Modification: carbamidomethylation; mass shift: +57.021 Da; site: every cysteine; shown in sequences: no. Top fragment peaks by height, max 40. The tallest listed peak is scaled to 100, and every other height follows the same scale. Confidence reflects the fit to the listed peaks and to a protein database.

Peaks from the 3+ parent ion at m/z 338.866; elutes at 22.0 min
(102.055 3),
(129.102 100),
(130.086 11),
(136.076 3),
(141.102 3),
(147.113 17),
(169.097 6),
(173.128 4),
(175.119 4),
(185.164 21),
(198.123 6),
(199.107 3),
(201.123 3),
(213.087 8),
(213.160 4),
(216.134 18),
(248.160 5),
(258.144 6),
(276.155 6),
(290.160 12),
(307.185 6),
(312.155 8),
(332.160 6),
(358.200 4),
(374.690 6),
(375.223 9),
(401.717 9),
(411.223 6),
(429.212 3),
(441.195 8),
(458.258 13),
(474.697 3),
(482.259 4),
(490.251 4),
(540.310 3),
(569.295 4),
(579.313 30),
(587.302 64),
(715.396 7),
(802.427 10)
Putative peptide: VLSKPDVEK
Est. probability: 0.99
Other possibilities: nothing close
Chemical formula: C45H79N11O15 | Backbone bonds with an ion: 8 of 8 | Protein: Prohibitin (AXG93_673s1370, A0A176WIB1) | Residues: 95-103 | Protein's organism: Marchantia polymorpha
Fragment assignments:
102.055 → imm E
129.102 → y1-H2O
130.086 → y1-NH3
147.113 → y1
173.128 → internal LS-CO
185.164 → a2
198.123 → internal SK-H2O
201.123 → internal LS
213.087 → internal PD
213.160 → b2
216.134 → internal SK
258.144 → y2-H2O
276.155 → y2
312.155 → internal PDV
358.200 → y6++
375.223 → y3
401.717 → y7++
441.195 → internal PDVE
458.258 → y8++
490.251 → y4
569.295 → y5-H2O
587.302 → y5
715.396 → y6
802.427 → y7

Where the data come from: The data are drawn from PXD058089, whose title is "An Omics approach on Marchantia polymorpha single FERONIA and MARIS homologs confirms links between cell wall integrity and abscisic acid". Sample from Marchantia polymorpha. Recorded for this sample: run type: fraction series; material: thallus with rhizoids; pooled conditions: Tak-1, Tak-2, Mpfer-1, Mpmri-1; extract: strong cation exchange fractionation; fraction: SCX fraction 7. Peptides were generated by digestion with trypsin. MS instrument: Q Exactive Plus | fragmentation: HCD.